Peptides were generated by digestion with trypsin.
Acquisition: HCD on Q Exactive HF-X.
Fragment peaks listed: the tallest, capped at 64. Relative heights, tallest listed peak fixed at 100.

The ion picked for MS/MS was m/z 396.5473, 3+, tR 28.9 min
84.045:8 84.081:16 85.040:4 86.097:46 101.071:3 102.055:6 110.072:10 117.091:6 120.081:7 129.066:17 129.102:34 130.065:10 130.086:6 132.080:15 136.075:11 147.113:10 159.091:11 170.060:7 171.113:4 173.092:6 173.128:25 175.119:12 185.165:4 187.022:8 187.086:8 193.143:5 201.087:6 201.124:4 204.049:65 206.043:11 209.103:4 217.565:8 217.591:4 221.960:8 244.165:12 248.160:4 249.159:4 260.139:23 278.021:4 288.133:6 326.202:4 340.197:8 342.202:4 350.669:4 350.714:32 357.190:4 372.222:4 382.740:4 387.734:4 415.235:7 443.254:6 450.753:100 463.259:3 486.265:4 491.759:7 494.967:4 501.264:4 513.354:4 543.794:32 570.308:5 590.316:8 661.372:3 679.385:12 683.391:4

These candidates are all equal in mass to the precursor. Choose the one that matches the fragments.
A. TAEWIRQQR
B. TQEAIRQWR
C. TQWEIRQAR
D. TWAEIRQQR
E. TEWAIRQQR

Best fit: D

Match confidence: 99%
Marked peaks: imm(E-H2O) = 84.05, imm(L/I) = 86.10, imm(Q) = 101.07, imm(E) = 102.06, imm(W) = 159.09, y1 = 175.12, a2 = 260.14, b2 = 288.13, y5-NH3²⁺ = 342.20, y5²⁺ = 350.71, y6²⁺ = 415.24, y7²⁺ = 450.75, y8²⁺ = 543.79, y4-NH3 = 570.31, y5-NH3 = 683.39